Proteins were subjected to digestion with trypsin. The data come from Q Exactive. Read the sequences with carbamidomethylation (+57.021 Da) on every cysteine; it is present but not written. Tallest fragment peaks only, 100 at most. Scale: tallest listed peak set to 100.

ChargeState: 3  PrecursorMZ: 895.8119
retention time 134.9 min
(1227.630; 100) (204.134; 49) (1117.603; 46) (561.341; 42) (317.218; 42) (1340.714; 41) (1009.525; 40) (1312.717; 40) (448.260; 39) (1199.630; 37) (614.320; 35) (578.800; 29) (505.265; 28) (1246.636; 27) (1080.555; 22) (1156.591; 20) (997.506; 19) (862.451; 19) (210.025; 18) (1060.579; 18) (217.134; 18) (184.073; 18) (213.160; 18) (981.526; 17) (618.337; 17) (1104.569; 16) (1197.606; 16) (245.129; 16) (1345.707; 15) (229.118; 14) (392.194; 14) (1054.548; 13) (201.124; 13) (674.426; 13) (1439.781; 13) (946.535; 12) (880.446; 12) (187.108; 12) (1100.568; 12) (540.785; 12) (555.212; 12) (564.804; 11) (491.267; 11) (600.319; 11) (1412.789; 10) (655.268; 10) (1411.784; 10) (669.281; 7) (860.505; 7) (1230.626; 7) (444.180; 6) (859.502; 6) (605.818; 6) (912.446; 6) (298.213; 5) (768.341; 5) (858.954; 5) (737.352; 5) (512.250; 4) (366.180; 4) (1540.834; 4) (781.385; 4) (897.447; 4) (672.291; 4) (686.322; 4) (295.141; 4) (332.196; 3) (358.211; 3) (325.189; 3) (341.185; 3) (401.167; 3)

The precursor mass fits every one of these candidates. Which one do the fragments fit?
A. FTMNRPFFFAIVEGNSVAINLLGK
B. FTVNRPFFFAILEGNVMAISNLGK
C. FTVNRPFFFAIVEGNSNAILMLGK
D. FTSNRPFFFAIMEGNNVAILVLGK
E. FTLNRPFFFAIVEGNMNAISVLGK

C, which is FTVNRPFFFAIVEGNSNAILMLGK. Tally of matched b and y ions: 2 for A, 12 for B, 21 for C, 3 for D and 2 for E.

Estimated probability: 99%
What each peak is: 204.134 y2, 317.218 y3, 448.260 y4, 561.341 y5, 674.426 y6, 859.502 y8, 946.535 y9, 1060.579 y10, 1117.603 y11, 1246.636 y12, 1345.707 y13, 618.337 b5, 862.451 b7, 1009.525 b8, 505.265 b8^2+, 1156.591 b9, 578.800 b9^2+, 1227.630 b10, 614.320 b10^2+, 1340.714 b11, 1439.781 b12, 187.108 y2-NH3, 1100.568 y11-NH3, 600.319 b5-H2O, 997.506 b18-H2O^2+, 981.526 a8, 1199.630 a10, 1312.717 a11, 1411.784 a12, 201.124 internal-TV, 213.160 internal-IV, 217.134 internal-PF-CO, 229.118 internal-VE, 245.129 internal-PF, 295.141 internal-FF, 298.213 internal-AIL, 332.196 internal-FAI, 366.180 internal-FFA, 392.194 internal-PFF, 1412.789 a12 isotope